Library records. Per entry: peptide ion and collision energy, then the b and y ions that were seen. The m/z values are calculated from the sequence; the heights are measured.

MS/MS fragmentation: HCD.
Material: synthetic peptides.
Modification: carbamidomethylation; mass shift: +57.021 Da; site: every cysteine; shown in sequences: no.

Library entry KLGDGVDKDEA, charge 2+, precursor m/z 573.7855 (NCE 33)
219.0975=12 (y2);
242.1863=37 (b2);
299.2078=9 (b3);
334.1245=9 (y3);
414.2347=59 (b4);
462.2195=37 (y4);
464.7404=78 (b9²⁺);
471.2562=3 (b5);
529.2617=100 (b10²⁺);
570.3246=31 (b6);
577.2464=37 (y5);
676.3148=6 (y6);
685.3515=53 (b7);
733.3363=41 (y7);
813.4465=28 (b8);
848.3632=12 (y8);
905.3847=94 (y9);
928.4734=22 (b9);
1018.4688=53 (y10)

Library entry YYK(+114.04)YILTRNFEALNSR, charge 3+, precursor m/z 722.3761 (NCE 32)
175.1190=2 (y1);
327.1339=3 (b2);
376.1939=1 (y3);
489.2780=2 (y4);
553.7887=4 (y9²⁺);
560.3151=8 (y5);
569.2719=16 (b3);
604.3126=13 (y10²⁺);
660.8546=28 (y11²⁺);
689.3577=5 (y6);
717.3966=36 (y12²⁺);
732.3351=2 (b4);
798.9283=100 (y13²⁺);
836.4261=2 (y7);
845.4192=1 (b5);
919.9972=66 (y14²⁺);
950.4690=3 (y8);
1001.5289=16 (y15²⁺)

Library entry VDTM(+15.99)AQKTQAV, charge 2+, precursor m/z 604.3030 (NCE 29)
118.0863=40 (y1);
189.1234=100 (y2);
215.1026=42 (b2);
316.1503=50 (b3);
317.1819=13 (y3);
395.6918=4 (b7²⁺);
418.2296=15 (y4);
446.2157=19 (b8²⁺);
446.7315=17 (y8²⁺);
463.1857=31 (b4);
497.2553=45 (y9²⁺);
510.2449=36 (b9²⁺);
534.2228=30 (b5);
545.7635=44 (b10²⁺);
546.3246=68 (y5);
554.7688=9 (y10²⁺);
662.2814=42 (b6);
674.3832=50 (y6);
745.4203=97 (y7);
790.3763=15 (b7);
891.4241=41 (b8);
892.4557=51 (y8);
993.5034=15 (y9);
1019.4826=46 (b9);
1090.5198=17 (b10);
1108.5303=17 (y10)

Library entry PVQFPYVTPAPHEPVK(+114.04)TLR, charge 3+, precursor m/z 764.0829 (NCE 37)
175.1190=19 (y1);
197.1284=43 (b2);
288.2030=2 (y2);
325.1870=74 (b3);
389.2507=4 (y3);
472.2554=11 (b4);
547.3093=24 (y8²⁺);
595.8356=37 (y9²⁺);
679.8806=14 (y11²⁺);
730.4044=12 (y12²⁺);
732.3715=5 (b6);
827.5098=100 (y6);
861.4703=3 (y14²⁺);
909.9967=6 (y15²⁺);
956.5524=33 (y7);
983.5309=3 (y16²⁺);
1093.6113=15 (y8);
1190.6641=54 (y9);
1261.7012=13 (y10);
1358.7539=70 (y11);
1459.8016=17 (y12);
1558.8700=6 (y13);
1818.9861=3 (y15)

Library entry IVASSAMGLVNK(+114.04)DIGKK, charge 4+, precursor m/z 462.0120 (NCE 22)
147.1128=1 (y1);
213.1598=7 (b2);
332.2292=1 (y3);
371.2289=2 (b4);
376.8960=3 (y9³⁺);
395.9032=8 (y10³⁺);
439.5833=14 (y11³⁺);
445.3133=2 (y4);
458.2609=3 (b5);
458.7642=7 (y7²⁺);
508.2984=24 (y8²⁺);
529.2980=18 (b6);
544.9628=2 (y15³⁺);
564.8404=10 (y9²⁺);
593.3511=100 (y10²⁺);
658.8714=32 (y11²⁺);
660.3385=1 (b7);
694.3900=6 (y12²⁺);
717.3600=3 (b8);
737.9059=10 (y13²⁺);
781.4219=9 (y14²⁺);
816.9406=1 (y15²⁺)

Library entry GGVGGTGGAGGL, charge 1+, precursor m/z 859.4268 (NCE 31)
189.1234=21 (y2);
214.1186=21 (b3);
246.1448=50 (y3);
317.1819=31 (y4);
328.1616=33 (b5);
374.2034=33 (y5);
429.2092=29 (b6);
431.2249=100 (y6);
532.2725=74 (y7);
589.2940=36 (y8);
614.2892=60 (b9);
646.3155=90 (y9);
671.3107=29 (b10)

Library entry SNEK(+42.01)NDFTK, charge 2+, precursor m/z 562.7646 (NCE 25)
147.1128=28 (y1);
202.0822=71 (b2);
248.1605=29 (y2);
331.1248=27 (b3);
395.2289=19 (y3);
397.7058=2 (y6²⁺);
462.2271=30 (y7²⁺);
501.2303=21 (b4);
510.2558=22 (y4);
519.2485=30 (y8²⁺);
615.2733=4 (b5);
624.2988=73 (y5);
730.3002=5 (b6);
794.4043=79 (y6);
877.3687=4 (b7);
923.4469=100 (y7);
978.4163=6 (b8);
1037.4899=2 (y8)

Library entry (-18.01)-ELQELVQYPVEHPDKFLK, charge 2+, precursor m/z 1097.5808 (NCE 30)
147.1128=2 (y1);
225.1234=2 (b2);
260.1969=4 (y2);
353.1819=36 (b3);
407.2653=6 (y3);
482.2245=100 (b4);
535.3602=8 (y4);
595.3086=72 (b5);
605.3350=3 (y10²⁺);
650.3872=2 (y5);
686.8666=3 (y11²⁺);
694.3770=36 (b6);
747.4399=26 (y6);
750.8959=4 (y12²⁺);
800.4301=6 (y13²⁺);
822.4356=3 (b7);
856.9722=5 (y14²⁺);
884.4988=12 (y7);
921.4935=2 (y15²⁺);
967.9860=3 (b16²⁺);
985.4989=10 (b8);
1013.5414=5 (y8);
1024.5280=2 (b17²⁺);
1112.6099=2 (y9);
1209.6626=56 (y10);
1372.7260=24 (y11);
1447.7216=3 (b12);
1500.7845=14 (y12);
1599.8529=10 (y13);
1659.8013=2 (b14);
1712.9370=2 (y14)

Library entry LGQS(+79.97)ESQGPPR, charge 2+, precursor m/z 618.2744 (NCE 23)
171.1128=11 (b2);
175.1190=18 (y1);
272.1717=17 (y2);
299.1714=23 (b3);
369.2245=65 (y3);
426.2459=100 (y4);
533.2217=36 (y9²⁺);
554.3045=26 (y5);
561.7324=45 (y10²⁺);
641.3365=61 (y6);
770.3792=34 (y7);
810.3029=21 (b7);
867.3244=17 (b8);
937.3775=31 (y8)

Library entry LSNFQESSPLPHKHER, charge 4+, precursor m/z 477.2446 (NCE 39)
175.1190=31 (y1);
201.1234=12 (b2);
285.1613=1 (y4²⁺);
304.1616=7 (y2);
315.1663=20 (b3);
338.5262=3 (y8³⁺);
353.6908=48 (y5²⁺);
402.2172=98 (y6²⁺);
441.2205=41 (y3);
458.7592=8 (y7²⁺);
462.2347=15 (b4);
507.2856=19 (y8²⁺);
550.8016=10 (y9²⁺);
569.3154=50 (y4);
590.2933=4 (b5);
594.3176=7 (y10²⁺);
658.8389=3 (y11²⁺);
706.3743=24 (y5);
719.3359=1 (b6);
733.3754=2 (b13²⁺);
803.4271=100 (y6);
916.5112=8 (y7);
1013.5639=10 (y8)

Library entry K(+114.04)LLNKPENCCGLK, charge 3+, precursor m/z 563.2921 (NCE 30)
147.1128=14 (y1);
260.1969=2 (y2);
317.2183=3 (y3);
356.2292=17 (b2);
404.7556=2 (b6²⁺);
469.3133=10 (b3);
477.2490=4 (y4);
489.2126=31 (y8²⁺);
553.2601=20 (y9²⁺);
583.3562=3 (b4);
610.2816=24 (y10²⁺);
637.2796=6 (y5);
666.8235=100 (y11²⁺);
686.3290=2 (b10²⁺);
711.4512=3 (b5);
714.8398=8 (b11²⁺);
723.3656=43 (y12²⁺);
751.3226=12 (y6);
771.3818=2 (b12²⁺);
880.3652=8 (y7);
977.4179=57 (y8);
1105.5128=3 (y9);
1219.5558=2 (y10)

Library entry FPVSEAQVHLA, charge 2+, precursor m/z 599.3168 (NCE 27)
203.1390=5 (y2);
245.1284=37 (b2);
284.1661=2 (y5²⁺);
340.1979=21 (y3);
344.1969=18 (b3);
431.2289=5 (b4);
439.2664=7 (y4);
477.2562=4 (y9²⁺);
498.2509=69 (b9²⁺);
525.7825=100 (y10²⁺);
554.7929=34 (b10²⁺);
560.2715=4 (b5);
567.3250=6 (y5);
631.3086=3 (b6);
638.3621=14 (y6);
759.3672=3 (b7);
767.4046=13 (y7);
854.4366=60 (y8);
858.4356=12 (b8);
953.5051=37 (y9);
995.4945=7 (b9);
1050.5579=9 (y10)